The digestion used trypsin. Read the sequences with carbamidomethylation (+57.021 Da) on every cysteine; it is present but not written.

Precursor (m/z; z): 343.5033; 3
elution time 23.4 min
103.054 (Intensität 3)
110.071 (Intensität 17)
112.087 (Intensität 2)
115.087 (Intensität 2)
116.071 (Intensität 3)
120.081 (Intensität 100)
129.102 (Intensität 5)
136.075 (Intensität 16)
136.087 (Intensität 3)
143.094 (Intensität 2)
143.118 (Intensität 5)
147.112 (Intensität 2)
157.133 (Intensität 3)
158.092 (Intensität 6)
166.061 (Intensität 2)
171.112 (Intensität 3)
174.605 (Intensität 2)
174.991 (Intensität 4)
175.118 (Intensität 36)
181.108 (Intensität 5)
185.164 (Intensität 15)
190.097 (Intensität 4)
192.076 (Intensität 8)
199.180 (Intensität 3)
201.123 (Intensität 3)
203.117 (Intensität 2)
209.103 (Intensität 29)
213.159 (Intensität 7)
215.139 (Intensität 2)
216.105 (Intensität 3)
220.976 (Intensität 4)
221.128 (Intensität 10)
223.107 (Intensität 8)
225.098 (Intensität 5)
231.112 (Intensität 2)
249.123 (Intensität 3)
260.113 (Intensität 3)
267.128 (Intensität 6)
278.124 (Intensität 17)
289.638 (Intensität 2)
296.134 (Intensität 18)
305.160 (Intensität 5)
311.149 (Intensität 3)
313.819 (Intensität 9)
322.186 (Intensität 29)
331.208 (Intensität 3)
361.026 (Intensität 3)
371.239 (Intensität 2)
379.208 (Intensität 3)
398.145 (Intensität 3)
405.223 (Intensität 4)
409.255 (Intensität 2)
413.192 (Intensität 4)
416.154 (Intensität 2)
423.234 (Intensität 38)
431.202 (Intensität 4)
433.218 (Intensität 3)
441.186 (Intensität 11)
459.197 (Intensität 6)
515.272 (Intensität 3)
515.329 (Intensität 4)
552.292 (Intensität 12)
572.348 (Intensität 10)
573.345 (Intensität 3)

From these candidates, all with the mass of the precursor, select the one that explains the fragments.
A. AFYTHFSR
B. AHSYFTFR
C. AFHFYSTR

Answer: B, AHSYFTFR.

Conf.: 99%
Labelled peaks: 175.118 y(1), 322.186 y(2), 423.234 y(3), 209.103 b(2), 296.134 b(3), 459.197 b(4), 158.092 y(1)-NH3, 305.160 y(2)-NH3, 405.223 y(3)-H2O, 203.117 y(3)-H2O++, 552.292 y(4)-H2O, 278.124 b(3)-H2O, 441.186 b(4)-H2O, 181.108 a(2), 431.202 a(4), 221.128 internal FT-CO, 225.098 internal HS, 231.112 internal FT-H2O, 249.123 internal FT, 110.071 imm. H, 112.087 imm. R-NH3, 120.081 imm. F, 136.075 imm. Y